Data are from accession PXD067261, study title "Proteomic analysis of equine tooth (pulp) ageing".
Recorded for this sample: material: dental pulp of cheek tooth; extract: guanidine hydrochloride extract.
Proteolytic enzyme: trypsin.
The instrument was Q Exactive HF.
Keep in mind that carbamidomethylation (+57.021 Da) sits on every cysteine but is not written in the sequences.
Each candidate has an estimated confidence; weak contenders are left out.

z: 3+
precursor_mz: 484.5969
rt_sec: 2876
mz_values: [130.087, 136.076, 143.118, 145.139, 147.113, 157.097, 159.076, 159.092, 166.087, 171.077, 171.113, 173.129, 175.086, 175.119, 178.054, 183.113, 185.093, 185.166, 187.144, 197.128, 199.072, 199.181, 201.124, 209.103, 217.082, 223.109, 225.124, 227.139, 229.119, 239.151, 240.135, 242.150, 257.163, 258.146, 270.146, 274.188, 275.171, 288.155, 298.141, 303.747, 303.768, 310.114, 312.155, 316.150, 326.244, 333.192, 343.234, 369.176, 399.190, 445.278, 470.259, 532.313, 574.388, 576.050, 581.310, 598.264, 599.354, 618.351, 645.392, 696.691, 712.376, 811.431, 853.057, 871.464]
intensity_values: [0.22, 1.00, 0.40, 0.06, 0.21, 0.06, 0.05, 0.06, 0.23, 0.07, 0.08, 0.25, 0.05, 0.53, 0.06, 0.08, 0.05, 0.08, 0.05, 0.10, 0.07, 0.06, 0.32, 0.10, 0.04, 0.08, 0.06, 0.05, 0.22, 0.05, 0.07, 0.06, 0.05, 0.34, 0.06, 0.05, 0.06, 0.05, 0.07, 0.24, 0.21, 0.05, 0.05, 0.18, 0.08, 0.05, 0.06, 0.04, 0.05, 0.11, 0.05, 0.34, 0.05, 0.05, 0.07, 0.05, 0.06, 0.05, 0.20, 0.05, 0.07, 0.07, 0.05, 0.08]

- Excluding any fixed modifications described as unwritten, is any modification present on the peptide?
  None.

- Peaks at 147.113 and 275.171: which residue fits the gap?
  Spacing 128.058 -> glutamine (Q), residue mass 128.059.

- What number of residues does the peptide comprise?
  Peptide length = 13 residues.

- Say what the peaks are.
  147.113: y1 +K
275.171: y2 +Q
445.278: y4 +GL
532.313: y5 +S
645.392: y6 +L
229.119: b2 +VE
316.150: b3 +S
130.087: y1-NH3
257.163: y2-H2O
258.146: y2-NH3
298.141: b3-H2O
201.124: a2
288.155: a3
143.118: int(GL-CO)
171.113: int(GL)
199.072: int(ES-H2O)
217.082: int(ES)
242.150: int(QL)
136.076: immonium Y

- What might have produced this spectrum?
  VESLSYQLSGLQK
ID confidence: 0.99

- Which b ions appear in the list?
  b2 and b3.

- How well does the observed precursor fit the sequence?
  Referenced to the computed m/z of 484.5962, the error is +1.5 ppm.

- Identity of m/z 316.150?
  The signal at m/z 316.150 corresponds to b3, namely the first 3 residues (VES), charge 1+.

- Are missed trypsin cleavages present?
  None.